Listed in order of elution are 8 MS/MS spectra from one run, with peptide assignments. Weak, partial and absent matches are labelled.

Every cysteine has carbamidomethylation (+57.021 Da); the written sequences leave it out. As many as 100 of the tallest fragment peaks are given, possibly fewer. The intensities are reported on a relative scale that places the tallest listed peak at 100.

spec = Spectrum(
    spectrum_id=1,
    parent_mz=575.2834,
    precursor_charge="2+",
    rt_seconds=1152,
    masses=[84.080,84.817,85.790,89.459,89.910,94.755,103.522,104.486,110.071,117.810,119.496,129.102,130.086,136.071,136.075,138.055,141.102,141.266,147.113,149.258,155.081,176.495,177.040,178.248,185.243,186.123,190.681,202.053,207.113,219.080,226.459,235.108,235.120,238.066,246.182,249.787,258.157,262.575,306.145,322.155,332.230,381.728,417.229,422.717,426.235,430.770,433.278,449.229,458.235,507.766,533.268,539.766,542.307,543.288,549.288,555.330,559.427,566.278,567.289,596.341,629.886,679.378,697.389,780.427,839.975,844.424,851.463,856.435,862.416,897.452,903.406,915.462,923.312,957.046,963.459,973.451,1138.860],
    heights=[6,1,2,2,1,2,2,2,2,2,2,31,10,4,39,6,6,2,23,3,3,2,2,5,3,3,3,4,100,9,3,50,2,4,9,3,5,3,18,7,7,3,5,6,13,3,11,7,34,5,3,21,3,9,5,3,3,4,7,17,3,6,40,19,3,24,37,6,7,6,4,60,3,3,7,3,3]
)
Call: AYAM[Oxidation]TYTGKK (0.99)
Peak annotations:
m/z 207.113: a(2)
m/z 915.462: y(8)
m/z 235.108: b(2)
m/z 697.389: y(6)
m/z 136.075: immonium Y
m/z 851.463: y(8)-CH4SO
m/z 458.235: y(8)²⁺
m/z 129.102: y(1)-H2O
m/z 844.424: y(7)
m/z 147.113: y(1)
m/z 539.766: y(9)²⁺
m/z 780.427: y(7)-CH4SO
m/z 306.145: b(3)
m/z 596.341: y(5)
m/z 426.235: y(8)-CH4SO²⁺
m/z 433.278: y(4)
m/z 130.086: y(1)-NH3
m/z 543.288: parent-CH4SO²⁺
m/z 219.080: int AM[Oxidation]
m/z 332.230: y(3)
m/z 449.229: y(8)-H2O²⁺
m/z 422.717: y(7)²⁺
m/z 897.452: y(8)-H2O
m/z 84.080: immonium K-NH3
m/z 679.378: y(6)-H2O
m/z 507.766: y(9)-CH4SO²⁺
m/z 566.278: parent-H2O²⁺
m/z 186.123: int GK

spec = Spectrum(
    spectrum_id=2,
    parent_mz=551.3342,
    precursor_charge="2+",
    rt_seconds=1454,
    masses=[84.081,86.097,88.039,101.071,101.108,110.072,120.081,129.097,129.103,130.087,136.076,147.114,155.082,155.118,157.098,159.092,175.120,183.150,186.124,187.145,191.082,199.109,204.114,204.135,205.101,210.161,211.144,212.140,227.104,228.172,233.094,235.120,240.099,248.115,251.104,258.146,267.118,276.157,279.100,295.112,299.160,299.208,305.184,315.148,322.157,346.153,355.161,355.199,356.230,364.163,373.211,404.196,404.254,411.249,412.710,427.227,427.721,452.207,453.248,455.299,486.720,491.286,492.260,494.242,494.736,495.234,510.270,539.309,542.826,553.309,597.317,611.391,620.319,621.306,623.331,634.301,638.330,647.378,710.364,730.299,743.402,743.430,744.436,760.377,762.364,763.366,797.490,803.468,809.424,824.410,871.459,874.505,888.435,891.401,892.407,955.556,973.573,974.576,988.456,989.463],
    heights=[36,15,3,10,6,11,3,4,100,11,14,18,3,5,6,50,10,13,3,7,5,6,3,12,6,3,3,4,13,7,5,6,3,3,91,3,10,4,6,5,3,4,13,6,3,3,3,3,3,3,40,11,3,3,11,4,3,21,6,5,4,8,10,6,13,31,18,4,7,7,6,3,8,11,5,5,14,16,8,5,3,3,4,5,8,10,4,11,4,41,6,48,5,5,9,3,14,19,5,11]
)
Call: unidentified

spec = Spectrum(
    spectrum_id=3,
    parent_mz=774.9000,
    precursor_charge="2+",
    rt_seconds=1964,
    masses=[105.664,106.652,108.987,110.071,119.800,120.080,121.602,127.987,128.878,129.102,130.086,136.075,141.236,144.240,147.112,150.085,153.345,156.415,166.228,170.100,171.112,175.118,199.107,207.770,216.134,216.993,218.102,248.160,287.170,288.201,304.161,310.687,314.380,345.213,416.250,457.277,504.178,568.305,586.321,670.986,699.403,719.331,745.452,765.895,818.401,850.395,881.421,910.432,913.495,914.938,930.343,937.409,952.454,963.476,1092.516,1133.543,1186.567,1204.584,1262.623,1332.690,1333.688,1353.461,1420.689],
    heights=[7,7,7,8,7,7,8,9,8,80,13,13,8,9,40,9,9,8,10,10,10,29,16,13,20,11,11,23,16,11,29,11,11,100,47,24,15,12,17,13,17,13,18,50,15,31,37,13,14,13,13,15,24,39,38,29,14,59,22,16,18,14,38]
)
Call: KGTGIELSW[Dioxidation]EAPTK (0.45); alternatively KGTGIEISW[Dioxidation]EAPTK (0.45)
The sequence fits with Ile and with Leu.
Peak annotations for the leading candidate:
m/z 345.213: y(3)
m/z 129.102: y(1)-H2O
m/z 1204.584: b(11)
m/z 765.895: parent-H2O²⁺
m/z 416.250: y(4)
m/z 147.112: y(1)
m/z 963.476: y(8)
m/z 1092.516: y(9)
m/z 1420.689: y(13)
m/z 850.395: y(7)
m/z 1133.543: b(10)
m/z 457.277: b(5)
m/z 248.160: y(2)
m/z 1262.623: y(11)
m/z 699.403: b(7)
m/z 586.321: b(6)
m/z 199.107: int PT
m/z 287.170: b(3)
m/z 1186.567: b(11)-H2O
m/z 130.086: y(1)-NH3
m/z 568.305: b(6)-H2O
m/z 171.112: int GI

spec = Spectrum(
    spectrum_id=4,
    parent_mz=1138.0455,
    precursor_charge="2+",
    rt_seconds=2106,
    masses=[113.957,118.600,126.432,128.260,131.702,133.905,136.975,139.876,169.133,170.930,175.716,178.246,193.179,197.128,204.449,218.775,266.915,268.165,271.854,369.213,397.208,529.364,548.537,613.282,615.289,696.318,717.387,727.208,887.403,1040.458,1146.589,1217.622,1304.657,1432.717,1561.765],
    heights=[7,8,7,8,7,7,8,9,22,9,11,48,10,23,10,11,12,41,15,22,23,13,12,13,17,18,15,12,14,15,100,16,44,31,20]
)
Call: PVAESETEGASAPANFNASNAIK (0.90)
Peak annotations:
m/z 1146.589: y(11)
m/z 1304.657: y(13)
m/z 268.165: b(3)
m/z 1432.717: y(15)
m/z 397.208: b(4)
m/z 197.128: b(2)
m/z 369.213: a(4)
m/z 169.133: a(2)
m/z 1561.765: y(16)
m/z 696.318: b(7)-H2O
m/z 615.289: int PANFNA
m/z 1217.622: y(12)
m/z 717.387: y(7)
m/z 1040.458: b(11)-H2O
m/z 613.282: b(6)

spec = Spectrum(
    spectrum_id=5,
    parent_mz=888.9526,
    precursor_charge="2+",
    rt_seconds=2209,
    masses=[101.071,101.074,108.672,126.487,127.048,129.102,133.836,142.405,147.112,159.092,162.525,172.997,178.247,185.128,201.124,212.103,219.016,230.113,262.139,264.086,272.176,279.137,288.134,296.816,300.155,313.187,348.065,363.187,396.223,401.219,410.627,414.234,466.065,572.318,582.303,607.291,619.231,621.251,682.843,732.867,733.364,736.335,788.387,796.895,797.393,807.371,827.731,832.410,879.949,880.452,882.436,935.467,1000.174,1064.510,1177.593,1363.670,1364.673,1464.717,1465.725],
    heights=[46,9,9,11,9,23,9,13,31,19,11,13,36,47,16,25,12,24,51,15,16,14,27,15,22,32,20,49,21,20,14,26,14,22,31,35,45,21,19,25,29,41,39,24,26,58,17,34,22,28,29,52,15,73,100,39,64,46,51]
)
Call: LAQTWIEKAETE[Methyl]TDK (0.85)
Peak annotations:
m/z 1177.593: y(10)
m/z 1064.510: y(9)
m/z 1364.673: y(11) 13C
m/z 807.371: y(7)
m/z 935.467: y(8)
m/z 1465.725: y(12) 13C
m/z 262.139: y(2)
m/z 363.187: y(3)
m/z 185.128: b(2)
m/z 101.071: immonium Q
m/z 1464.717: y(12)
m/z 736.335: y(6)
m/z 788.387: y(13)-NH3²⁺
m/z 1363.670: y(11)
m/z 607.291: y(5)
m/z 832.410: y(14)²⁺
m/z 313.187: b(3)
m/z 582.303: b(5)-H2O
m/z 147.112: y(1)
m/z 733.364: y(12)²⁺ 13C
m/z 880.452: parent-H2O²⁺ 13C
m/z 288.134: int TW
m/z 414.234: b(4)
m/z 797.393: y(13)²⁺ 13C
m/z 212.103: int QT-H2O
m/z 732.867: y(12)²⁺
m/z 230.113: int QT
m/z 796.895: y(13)²⁺
m/z 129.102: y(1)-H2O
m/z 879.949: parent-H2O²⁺
m/z 396.223: b(4)-H2O
m/z 401.219: int TWI
m/z 159.092: immonium W

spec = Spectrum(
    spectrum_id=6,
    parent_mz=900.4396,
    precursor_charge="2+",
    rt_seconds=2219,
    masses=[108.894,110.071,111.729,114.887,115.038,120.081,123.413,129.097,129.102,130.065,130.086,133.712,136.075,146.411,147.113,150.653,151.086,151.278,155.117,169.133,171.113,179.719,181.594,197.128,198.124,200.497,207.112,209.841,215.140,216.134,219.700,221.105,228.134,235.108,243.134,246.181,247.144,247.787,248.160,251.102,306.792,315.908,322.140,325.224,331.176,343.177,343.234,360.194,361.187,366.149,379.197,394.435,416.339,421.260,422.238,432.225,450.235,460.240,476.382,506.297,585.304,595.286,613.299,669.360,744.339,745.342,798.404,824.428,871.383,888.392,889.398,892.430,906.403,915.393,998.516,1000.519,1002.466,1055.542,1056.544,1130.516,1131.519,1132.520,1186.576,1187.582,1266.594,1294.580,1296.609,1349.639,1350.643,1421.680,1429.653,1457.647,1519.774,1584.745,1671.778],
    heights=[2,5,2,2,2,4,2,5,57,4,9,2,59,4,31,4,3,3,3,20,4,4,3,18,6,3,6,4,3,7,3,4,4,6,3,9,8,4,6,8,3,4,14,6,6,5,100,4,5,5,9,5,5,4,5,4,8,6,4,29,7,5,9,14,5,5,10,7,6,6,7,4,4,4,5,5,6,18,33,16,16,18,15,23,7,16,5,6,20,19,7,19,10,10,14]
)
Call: KSYAYMGSIEYYPVK via the M+1 peak (0.99)
Peak annotations:
m/z 343.234: y(3)
m/z 136.075: immonium Y
m/z 129.102: y(1)-H2O
m/z 1056.544: y(9) 13C
m/z 147.113: y(1)
m/z 506.297: y(4)
m/z 1187.582: y(10) 13C
m/z 1350.643: y(11) 13C
m/z 169.133: int PV-CO
m/z 1055.542: y(9)
m/z 197.128: int PV
m/z 1132.520: b(10) 13C2
m/z 1131.519: b(10) 13C
m/z 1130.516: b(10)
m/z 1186.576: y(10)
m/z 669.360: y(5)
m/z 322.140: int SYA
m/z 798.404: y(6)
m/z 246.181: y(2)
m/z 613.299: b(5)
m/z 130.086: y(1)-NH3
m/z 379.197: b(3)
m/z 251.102: int SY
m/z 450.235: b(4)
m/z 216.134: b(2)
m/z 585.304: a(5)
m/z 889.398: b(8) 13C
m/z 888.392: b(8)
m/z 235.108: int YA
m/z 207.112: int YA-CO
m/z 198.124: b(2)-H2O
m/z 1349.639: y(11)
m/z 325.224: y(3)-H2O
m/z 998.516: y(8)
m/z 745.342: b(6) 13C
m/z 744.339: b(6)
m/z 422.238: a(4)
m/z 361.187: b(3)-H2O
m/z 366.149: int AYM
m/z 595.286: b(5)-H2O
m/z 360.194: int YPV
m/z 432.225: b(4)-H2O
m/z 215.140: int IE-CO
m/z 243.134: int IE

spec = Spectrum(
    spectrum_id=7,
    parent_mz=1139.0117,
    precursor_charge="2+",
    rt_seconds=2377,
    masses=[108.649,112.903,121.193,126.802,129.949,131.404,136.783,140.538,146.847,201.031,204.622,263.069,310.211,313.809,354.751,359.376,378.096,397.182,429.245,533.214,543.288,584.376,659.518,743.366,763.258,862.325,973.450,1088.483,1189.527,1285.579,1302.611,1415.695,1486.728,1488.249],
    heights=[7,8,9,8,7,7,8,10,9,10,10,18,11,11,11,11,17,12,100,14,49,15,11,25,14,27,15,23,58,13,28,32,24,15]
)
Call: VDM[Oxidation]DAENALLTDTEAENPNAK (0.90)
Peak annotations:
m/z 429.245: y(4)
m/z 1189.527: b(11)
m/z 543.288: y(5)
m/z 1415.695: y(13)
m/z 1302.611: y(12)
m/z 862.325: b(8)
m/z 743.366: y(7)
m/z 1486.728: y(14)
m/z 1088.483: b(10)
m/z 263.069: int DM[Oxidation]
m/z 378.096: int DM[Oxidation]D
m/z 973.450: y(9)
m/z 1285.579: y(12)-NH3
m/z 397.182: int NPNA

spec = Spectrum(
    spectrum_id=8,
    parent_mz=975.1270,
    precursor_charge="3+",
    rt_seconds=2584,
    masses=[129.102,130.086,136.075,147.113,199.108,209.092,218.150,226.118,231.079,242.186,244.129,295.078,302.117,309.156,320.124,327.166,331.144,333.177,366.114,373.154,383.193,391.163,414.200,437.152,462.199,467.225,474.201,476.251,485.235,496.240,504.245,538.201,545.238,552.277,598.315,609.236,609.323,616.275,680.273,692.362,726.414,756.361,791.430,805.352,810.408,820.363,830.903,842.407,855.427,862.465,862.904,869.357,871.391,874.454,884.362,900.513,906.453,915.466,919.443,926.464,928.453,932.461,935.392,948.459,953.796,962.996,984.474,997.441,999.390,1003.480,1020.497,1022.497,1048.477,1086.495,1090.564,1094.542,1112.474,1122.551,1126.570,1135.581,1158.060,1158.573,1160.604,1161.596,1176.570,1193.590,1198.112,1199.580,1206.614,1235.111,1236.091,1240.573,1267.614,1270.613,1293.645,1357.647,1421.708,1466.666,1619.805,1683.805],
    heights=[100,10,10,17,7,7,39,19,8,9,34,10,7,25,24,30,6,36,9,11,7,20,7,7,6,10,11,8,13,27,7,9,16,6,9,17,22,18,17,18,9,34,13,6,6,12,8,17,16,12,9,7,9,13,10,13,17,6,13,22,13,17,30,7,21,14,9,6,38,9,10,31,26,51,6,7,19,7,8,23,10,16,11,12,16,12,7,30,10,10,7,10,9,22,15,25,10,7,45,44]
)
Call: DKMM[Dioxidation]AAGFDIKPTQSAICAVM[Oxidation]LYDAK (0.50); alternatively DKM[Dioxidation]MAAGFDIKPTQSAICAVM[Oxidation]LYDAK (0.40)
The doubt is over which residue is modified.
Peak annotations for the leading candidate:
m/z 129.102: y(1)-H2O
m/z 1086.495: y(9)
m/z 1619.805: y(15)-CH4SO
m/z 1683.805: y(15)
m/z 218.150: y(2)
m/z 999.390: b(9)
m/z 333.177: y(3)
m/z 756.361: y(6)
m/z 244.129: b(2)
m/z 1022.497: y(9)-CH4SO
m/z 1199.580: y(10)
m/z 327.166: int PTQ
m/z 496.240: y(4)
m/z 309.156: int PTQ-H2O
m/z 1357.647: y(12)
m/z 320.124: int GFD
m/z 1135.581: y(10)-CH4SO
m/z 609.323: y(5)
m/z 1270.613: y(11)
m/z 926.464: y(8)
m/z 953.796: parent-CH4SO³⁺
m/z 391.163: int AGFD
m/z 1112.474: b(10)
m/z 226.118: b(2)-H2O
m/z 692.362: y(6)-CH4SO
m/z 842.407: y(15)²⁺
m/z 906.453: y(16)²⁺
m/z 680.273: b(6)
m/z 609.236: b(5)
m/z 147.113: y(1)
m/z 855.427: y(7)
m/z 1293.645: y(12)-CH4SO
m/z 962.996: y(17)²⁺
m/z 874.454: y(16)-CH4SO²⁺
m/z 485.235: int PTQSA
m/z 791.430: y(7)-CH4SO
m/z 919.443: b(17)²⁺
m/z 1161.596: y(22)-CH4SO²⁺
m/z 1193.590: y(22)²⁺
m/z 862.465: y(8)-CH4SO
m/z 130.086: y(1)-NH3
m/z 1240.573: b(11)
m/z 1206.614: y(11)-CH4SO
m/z 884.362: b(8)
m/z 136.075: immonium Y
m/z 295.078: int MM[Dioxidation]
m/z 1421.708: y(13)-CH4SO
m/z 366.114: int MM[Dioxidation]A
m/z 538.201: b(4)
m/z 598.315: int PTQSAI
m/z 862.904: b(16)²⁺
m/z 242.186: int IK
m/z 437.152: int MM[Dioxidation]AA
m/z 1122.551: y(20)²⁺
m/z 414.200: int PTQS
m/z 199.108: int PT
m/z 331.144: int CAV
m/z 810.408: y(15)-CH4SO²⁺

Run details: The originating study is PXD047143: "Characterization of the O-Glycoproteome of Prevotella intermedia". The material is from Prevotella intermedia ATCC 25611 = DSM 20706. Protein cleavage by trypsin. Data acquired on Orbitrap Fusion Lumos.